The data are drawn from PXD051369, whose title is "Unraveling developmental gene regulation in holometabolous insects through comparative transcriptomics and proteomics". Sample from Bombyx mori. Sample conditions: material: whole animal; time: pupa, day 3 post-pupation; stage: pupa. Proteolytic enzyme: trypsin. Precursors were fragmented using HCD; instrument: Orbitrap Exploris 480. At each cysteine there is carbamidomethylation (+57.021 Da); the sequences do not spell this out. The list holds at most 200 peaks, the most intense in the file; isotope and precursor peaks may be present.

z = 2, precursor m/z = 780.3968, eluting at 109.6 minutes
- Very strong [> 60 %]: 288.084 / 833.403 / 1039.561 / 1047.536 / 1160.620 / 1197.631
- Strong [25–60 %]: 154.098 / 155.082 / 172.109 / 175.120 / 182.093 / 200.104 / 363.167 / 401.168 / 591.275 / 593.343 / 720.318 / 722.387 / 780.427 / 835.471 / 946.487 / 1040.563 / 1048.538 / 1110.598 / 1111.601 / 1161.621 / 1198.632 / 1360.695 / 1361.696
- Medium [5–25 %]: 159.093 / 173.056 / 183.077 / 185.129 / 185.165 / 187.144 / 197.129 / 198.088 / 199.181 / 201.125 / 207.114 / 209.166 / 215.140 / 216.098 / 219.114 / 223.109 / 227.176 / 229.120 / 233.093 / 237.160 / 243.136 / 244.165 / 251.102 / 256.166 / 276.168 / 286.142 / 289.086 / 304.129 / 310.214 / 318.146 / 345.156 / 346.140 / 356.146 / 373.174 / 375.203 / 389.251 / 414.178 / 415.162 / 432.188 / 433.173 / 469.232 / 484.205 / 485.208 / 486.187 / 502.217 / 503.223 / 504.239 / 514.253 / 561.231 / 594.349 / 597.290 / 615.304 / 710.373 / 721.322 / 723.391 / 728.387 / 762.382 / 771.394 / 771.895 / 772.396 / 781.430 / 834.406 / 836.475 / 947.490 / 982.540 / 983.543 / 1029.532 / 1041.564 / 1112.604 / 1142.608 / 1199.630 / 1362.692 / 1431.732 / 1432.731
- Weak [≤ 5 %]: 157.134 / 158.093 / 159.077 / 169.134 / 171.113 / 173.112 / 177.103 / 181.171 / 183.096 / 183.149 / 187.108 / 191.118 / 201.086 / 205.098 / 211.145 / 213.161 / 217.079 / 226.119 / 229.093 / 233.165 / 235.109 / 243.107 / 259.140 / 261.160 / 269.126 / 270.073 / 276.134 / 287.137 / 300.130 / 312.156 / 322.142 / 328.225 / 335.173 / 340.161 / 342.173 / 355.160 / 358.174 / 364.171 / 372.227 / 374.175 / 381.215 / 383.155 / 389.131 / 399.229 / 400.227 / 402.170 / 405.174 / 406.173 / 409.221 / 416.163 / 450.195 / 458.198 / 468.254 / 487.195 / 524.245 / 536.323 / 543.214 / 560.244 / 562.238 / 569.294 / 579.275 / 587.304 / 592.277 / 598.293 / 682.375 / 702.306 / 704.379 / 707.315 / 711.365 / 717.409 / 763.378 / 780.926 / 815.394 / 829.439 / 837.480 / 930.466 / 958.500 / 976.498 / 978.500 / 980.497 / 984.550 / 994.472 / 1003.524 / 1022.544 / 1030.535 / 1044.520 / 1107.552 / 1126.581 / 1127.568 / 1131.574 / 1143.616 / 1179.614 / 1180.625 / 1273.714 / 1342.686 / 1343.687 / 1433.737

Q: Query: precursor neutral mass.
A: Multiplying (m/z − 1.00728) by 2 gives a neutral mass of 1558.779 Da.

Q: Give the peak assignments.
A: 175.120 [y1] | 276.168 [y2] | 389.251 [y3] | 536.323 [y4] | 593.343 [y5] | 722.387 [y6] | 835.471 [y7] | 982.540 [y8] | 1039.561 [y9] | 1110.598 [y10] | 1197.631 [y11] | 1360.695 [y12] | 1431.732 [y13] | 200.104 [b2] | 363.167 [b3] | 450.195 [b4] | 158.093 [y1-NH3] | 259.140 [y2-NH3] | 372.227 [y3-NH3] | 704.379 [y6-H2O] | 1022.544 [y9-NH3] | 1179.614 [y11-H2O] | 1342.686 [y12-H2O] | 182.093 [b2-H2O] | 183.077 [b2-NH3] | 345.156 [b3-H2O] | 346.140 [b3-NH3] | 432.188 [b4-H2O] | 433.173 [b4-NH3] | 560.244 [b6-H2O] | 561.231 [b6-NH3] | 707.315 [b7-H2O] | 172.109 [a2] | 335.173 [a3] | 771.394 [p-H2O 2+] | 159.077 [internal SA] | 177.103 [internal GF-CO] | 187.144 [internal LT-CO] | 197.129 [internal LT-H2O] | 198.088 [internal SAG-H2O] | 205.098 [internal GF] | 207.114 [internal AY-CO] | 215.140 [internal LT] | 216.098 [internal SAG] | 223.109 [internal YS-CO] | 233.093 [internal YS-H2O] | 233.165 [internal FL-CO] | 235.109 [internal AY] | 243.136 [internal LE] | 251.102 [internal YS] | 261.160 [internal FL] | 276.134 [internal AGF] | 304.129 [internal AYS-H2O] | 322.142 [internal AYS] | 173.112 [a2 isotope] | 183.096 [b2-H2O isotope] | 364.171 [b3 isotope] | 562.238 [b6-NH3 isotope] | 594.349 [y5 isotope] | 723.391 [y6 isotope] | 771.895 [p-H2O 2+ isotope] | 772.396 [p-H2O 2+ 2nd isotope] | 836.475 [y7 isotope] | 837.480 [y7 2nd isotope] | 983.543 [y8 isotope] | 984.550 [y8 2nd isotope] | 1040.563 [y9 isotope] | 1041.564 [y9 2nd isotope] | 1111.601 [y10 isotope] | 1112.604 [y10 2nd isotope] | 1180.625 [y11-H2O isotope] | 1198.632 [y11 isotope] | 1199.630 [y11 2nd isotope] | 1343.687 [y12-H2O isotope] | 1361.696 [y12 isotope] | 1362.692 [y12 2nd isotope] | 1432.731 [y13 isotope] | 1433.737 [y13 2nd isotope]

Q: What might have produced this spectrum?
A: {"QAYSAGFLEGFLTR": "99%"}

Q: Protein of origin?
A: Phospholipase B-like (A0A8R2R9W6), residues 80 to 93.

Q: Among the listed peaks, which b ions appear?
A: b2, b3 and b4.